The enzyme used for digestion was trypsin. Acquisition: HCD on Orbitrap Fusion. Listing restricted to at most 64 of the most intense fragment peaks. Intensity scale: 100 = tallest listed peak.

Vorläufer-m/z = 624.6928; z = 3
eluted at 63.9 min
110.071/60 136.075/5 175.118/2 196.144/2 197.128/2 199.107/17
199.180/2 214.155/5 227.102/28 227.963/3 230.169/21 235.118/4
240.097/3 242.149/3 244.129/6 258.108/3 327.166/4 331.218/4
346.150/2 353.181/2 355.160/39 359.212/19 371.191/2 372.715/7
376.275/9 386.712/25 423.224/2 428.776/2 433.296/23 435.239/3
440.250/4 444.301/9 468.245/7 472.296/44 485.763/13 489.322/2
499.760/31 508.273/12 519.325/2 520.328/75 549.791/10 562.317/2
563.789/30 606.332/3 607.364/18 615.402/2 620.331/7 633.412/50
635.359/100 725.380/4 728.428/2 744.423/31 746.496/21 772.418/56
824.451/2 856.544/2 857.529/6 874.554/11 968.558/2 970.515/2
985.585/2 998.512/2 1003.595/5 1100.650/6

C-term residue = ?
Residue: lysine (K).

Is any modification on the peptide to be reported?
Yes, list a TMT 6/10/11-plex tag on the N-terminus and a TMT 6/10/11-plex tag on K12.

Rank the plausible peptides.
(tmt)-ELYHPEQLISGK(tmt)
Est. probability: 99%

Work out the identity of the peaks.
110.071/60[immonium H] 136.075/5[immonium Y] 175.118/2[n/a] 196.144/2[n/a] 197.128/2[n/a] 199.107/17[int PE-CO]
199.180/2[n/a] 214.155/5[int QL-CO] 227.102/28[int PE] 227.963/3[n/a] 230.169/21[whole tag] 235.118/4[int HP]
240.097/3[int EQ-H2O] 242.149/3[int QL] 244.129/6[n/a] 258.108/3[int EQ] 327.166/4[n/a] 331.218/4[a1+]
346.150/2[n/a] 353.181/2[int EQL-H2O] 355.160/39[int PEQ] 359.212/19[b1+] 371.191/2[int EQL] 372.715/7[n/a]
376.275/9[y1+] 386.712/25[b4++] 423.224/2[n/a] 428.776/2[y6-H2O++] 433.296/23[y2+] 435.239/3[b5++]
440.250/4[n/a] 444.301/9[a2+] 468.245/7[int PEQL] 472.296/44[b2+] 485.763/13[n/a] 489.322/2[n/a]
499.760/31[b6++] 508.273/12[n/a] 519.325/2[n/a] 520.328/75[y3+] 549.791/10[n/a] 562.317/2[n/a]
563.789/30[b7++] 606.332/3[n/a] 607.364/18[a3+] 615.402/2[y4-H2O+] 620.331/7[b8++] 633.412/50[y4+]
635.359/100[b3+] 725.380/4[n/a] 728.428/2[n/a] 744.423/31[a4+] 746.496/21[y5+] 772.418/56[b4+]
824.451/2[n/a] 856.544/2[y6-H2O+] 857.529/6[y6-NH3+] 874.554/11[y6+] 968.558/2[n/a] 970.515/2[a6+]
985.585/2[y7-H2O+] 998.512/2[b6+] 1003.595/5[y7+] 1100.650/6[y8+]

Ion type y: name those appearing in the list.
y1, y2, y3, y4, y5, y6, y7 and y8.

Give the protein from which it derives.
Tubulin alpha-4 chain (alphaTub67C, P06606), residues 96 to 107.

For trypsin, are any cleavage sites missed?
It has none.